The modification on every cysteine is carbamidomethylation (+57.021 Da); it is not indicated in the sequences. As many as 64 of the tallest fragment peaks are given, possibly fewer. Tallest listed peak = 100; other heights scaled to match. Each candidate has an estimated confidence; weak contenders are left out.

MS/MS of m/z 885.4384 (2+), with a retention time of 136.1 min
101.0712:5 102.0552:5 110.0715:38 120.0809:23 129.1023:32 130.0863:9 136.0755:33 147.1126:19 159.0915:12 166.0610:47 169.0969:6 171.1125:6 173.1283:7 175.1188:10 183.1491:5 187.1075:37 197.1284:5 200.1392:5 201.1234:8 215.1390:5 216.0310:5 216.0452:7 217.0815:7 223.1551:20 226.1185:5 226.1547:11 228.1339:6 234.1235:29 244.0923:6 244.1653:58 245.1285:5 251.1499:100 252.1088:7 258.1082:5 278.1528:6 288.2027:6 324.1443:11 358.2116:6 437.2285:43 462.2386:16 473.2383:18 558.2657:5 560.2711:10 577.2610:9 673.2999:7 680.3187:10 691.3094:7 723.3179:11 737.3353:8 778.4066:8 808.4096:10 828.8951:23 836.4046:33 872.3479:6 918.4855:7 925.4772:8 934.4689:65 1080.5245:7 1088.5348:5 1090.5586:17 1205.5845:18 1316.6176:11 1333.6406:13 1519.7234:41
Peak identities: 101.0712: Imm-Q; 110.0715: Imm-H; 120.0809: Imm-F; 129.1023: y1-H2O; 130.0863: y1-NH3; 147.1126: y1; 159.0915: Imm-W; 197.1284: int. VP; 223.1551: a2; 226.1547: y2-H2O; 244.0923: int. QD; 244.1653: y2; 245.1285: int. PF; 251.1499: b2; 324.1443: int. HW; 358.2116: int. PFI; 437.2285: b3; 462.2386: y4; 473.2383: int. PFID; 560.2711: int. PFIDS; 577.2610: y5; 680.3187: b5; 691.3094: int. PFIDSM; 737.3353: b6; 808.4096: a7; 828.8951: y14^2+; 836.4046: b7; 934.4689: y8; 1080.5245: b9; 1090.5586: y10; 1205.5845: y11; 1316.6176: y12-NH3; 1333.6406: y12; 1519.7234: y13
Candidate sequences:
1. IHWQDGVPFIDSMPK [0.99]
PTMs: none; Chemical formula: C82H120N20O22S; Mass error: +0.9 ppm; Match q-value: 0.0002; Precursor neutral mass: 1768.862 Da

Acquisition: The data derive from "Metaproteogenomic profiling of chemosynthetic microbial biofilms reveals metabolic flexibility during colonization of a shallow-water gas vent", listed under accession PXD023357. Conditions of this sample: organism: microbial mat metagenome (Epsilon- and Gammaproteobacteria); material: filamentous microbial biofilm; setting: shallow-water marine gas vent, about 3 m depth; extract: total protein, Laemmli buffer and urea, in-gel trypsin digest; method: label-free nanoLC-MS/MS, C18, Q Exactive HF, data-dependent acquisition. Proteolysis was carried out with trypsin.